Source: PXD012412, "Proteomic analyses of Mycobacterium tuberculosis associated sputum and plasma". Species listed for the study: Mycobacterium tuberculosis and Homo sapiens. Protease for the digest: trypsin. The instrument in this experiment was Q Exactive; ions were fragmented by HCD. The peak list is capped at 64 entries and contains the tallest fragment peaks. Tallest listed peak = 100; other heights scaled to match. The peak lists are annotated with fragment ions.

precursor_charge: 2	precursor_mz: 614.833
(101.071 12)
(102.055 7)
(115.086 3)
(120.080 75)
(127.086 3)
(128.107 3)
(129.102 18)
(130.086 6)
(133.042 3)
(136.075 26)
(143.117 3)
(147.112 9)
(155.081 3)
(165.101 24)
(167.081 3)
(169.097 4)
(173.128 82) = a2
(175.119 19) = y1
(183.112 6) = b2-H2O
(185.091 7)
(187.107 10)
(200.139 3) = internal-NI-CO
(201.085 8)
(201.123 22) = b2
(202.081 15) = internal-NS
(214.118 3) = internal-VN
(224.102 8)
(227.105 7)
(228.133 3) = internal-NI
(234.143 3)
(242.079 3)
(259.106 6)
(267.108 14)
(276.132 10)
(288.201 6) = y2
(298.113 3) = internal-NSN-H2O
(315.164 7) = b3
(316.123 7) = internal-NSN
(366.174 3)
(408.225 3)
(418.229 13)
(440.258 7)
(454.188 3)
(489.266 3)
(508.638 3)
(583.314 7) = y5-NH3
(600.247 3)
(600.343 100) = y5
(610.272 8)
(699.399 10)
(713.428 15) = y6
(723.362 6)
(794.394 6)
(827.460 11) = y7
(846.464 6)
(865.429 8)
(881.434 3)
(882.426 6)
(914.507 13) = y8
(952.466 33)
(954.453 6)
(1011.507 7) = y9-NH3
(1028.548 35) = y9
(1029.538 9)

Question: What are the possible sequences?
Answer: TVNSNIPTNLR
Assignment confidence: firm
Alternatives: none in contention

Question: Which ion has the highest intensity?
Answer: The peak at m/z 600.343 comes from y5, that is, the last 5 residues (PTNLR), charge 1+.